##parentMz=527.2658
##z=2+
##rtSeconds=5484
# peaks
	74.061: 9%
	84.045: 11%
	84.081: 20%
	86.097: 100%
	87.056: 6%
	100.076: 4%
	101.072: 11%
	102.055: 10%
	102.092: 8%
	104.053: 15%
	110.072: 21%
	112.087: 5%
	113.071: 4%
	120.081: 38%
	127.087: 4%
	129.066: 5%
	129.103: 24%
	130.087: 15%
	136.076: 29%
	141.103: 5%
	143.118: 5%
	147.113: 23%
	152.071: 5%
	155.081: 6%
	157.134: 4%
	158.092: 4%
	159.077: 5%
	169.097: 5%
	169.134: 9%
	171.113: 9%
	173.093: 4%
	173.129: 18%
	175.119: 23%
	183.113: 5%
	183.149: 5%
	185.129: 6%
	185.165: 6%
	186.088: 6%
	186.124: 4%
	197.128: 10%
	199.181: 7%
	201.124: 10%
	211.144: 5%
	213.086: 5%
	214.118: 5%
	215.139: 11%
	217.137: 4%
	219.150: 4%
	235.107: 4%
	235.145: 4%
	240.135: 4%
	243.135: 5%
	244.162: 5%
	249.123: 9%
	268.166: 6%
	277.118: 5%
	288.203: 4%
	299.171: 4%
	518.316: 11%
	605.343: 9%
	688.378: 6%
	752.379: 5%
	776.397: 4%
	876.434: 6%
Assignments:
y1 +R 175.119
y4 +PFV 518.316
y5 +S 605.343
y6 +M[+15.9949] 752.379
b2 +LG 171.113
y1-NH3 158.092
y6-CH4SO 688.378
a2 143.118
imm. L/I 86.097
imm. M 104.053
imm. R-NH3 112.087
imm. F 120.081
Match: LGMM[+15.9949]SPFVR (prob. 98%)
Theoretical neutral mass: 1052.5147 Da
Mass error: +2.2 ppm
Protein match: Dihydrolipoyllysine-residue succinyltransferase component of 2-oxoglutarate dehydrogenase complex, mitochondrial (dlst-1, O45148)
Protein positions: 290-298
Taxon: Caenorhabditis elegans
Order not shown by the fragments: L1-G2, P6-V8

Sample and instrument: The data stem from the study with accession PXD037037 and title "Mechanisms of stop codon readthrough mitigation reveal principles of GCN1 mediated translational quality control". The study's record names Caenorhabditis elegans and Homo sapiens. The proteins had been digested by trypsin. Instrument used: Q Exactive HF. Fragmentation used: HCD.